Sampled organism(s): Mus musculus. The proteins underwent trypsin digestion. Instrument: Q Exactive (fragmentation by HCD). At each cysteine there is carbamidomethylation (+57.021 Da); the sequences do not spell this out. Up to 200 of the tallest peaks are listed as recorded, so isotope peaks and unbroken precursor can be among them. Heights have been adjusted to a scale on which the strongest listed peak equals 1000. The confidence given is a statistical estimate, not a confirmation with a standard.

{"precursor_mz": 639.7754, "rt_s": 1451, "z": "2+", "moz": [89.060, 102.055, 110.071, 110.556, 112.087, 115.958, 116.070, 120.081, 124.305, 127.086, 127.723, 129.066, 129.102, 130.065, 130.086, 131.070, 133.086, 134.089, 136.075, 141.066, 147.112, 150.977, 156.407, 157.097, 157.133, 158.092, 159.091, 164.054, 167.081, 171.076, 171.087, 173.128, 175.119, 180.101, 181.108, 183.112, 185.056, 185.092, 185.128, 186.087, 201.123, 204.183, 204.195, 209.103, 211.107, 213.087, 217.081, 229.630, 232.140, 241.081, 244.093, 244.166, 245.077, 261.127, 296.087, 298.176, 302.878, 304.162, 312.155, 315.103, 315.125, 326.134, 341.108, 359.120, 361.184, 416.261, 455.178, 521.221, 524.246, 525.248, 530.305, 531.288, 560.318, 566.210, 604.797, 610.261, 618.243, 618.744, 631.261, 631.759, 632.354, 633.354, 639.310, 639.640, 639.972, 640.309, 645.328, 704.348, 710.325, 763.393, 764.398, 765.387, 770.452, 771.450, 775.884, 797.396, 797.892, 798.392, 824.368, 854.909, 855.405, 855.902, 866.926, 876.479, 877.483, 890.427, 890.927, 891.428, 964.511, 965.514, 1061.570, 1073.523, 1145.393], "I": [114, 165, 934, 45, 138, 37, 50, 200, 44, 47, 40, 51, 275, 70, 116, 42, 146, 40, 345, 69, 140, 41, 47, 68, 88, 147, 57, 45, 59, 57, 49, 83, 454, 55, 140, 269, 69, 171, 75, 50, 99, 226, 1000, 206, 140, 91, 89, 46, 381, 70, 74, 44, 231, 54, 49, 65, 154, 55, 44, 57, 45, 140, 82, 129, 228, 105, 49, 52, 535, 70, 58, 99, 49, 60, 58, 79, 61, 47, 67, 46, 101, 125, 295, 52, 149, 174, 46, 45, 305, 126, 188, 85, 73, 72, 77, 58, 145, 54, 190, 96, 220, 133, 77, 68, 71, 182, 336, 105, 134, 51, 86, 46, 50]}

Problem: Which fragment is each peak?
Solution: y4 (524.246), y1 (175.119), y2 (232.140), Imm-Y (136.075), y5 (710.325), a2 (183.112), y3 (361.184), y6 (824.368), Imm-E (102.055), y1-NH3 (158.092), b2 (211.107), b3 (326.134), Imm-R-NH3 (112.087), int(DEN) (359.120), int(DEN-H2O) (341.108), y4 13C (525.248), parent-NH3^2 (631.261), Imm-W (159.091), b4 (455.178), parent-NH3^2 13C (631.759)

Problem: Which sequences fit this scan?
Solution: {"[-17.0265]-QVDENWYEGR": "secure, 99%"}

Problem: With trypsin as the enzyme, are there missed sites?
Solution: None.

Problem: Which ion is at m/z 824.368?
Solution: The annotation at m/z 824.368 is y6, which stands for the last 6 residues (NWYEGR), charge 1+.

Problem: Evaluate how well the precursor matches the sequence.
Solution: Error +3.9 ppm vs. calculated m/z 639.7729.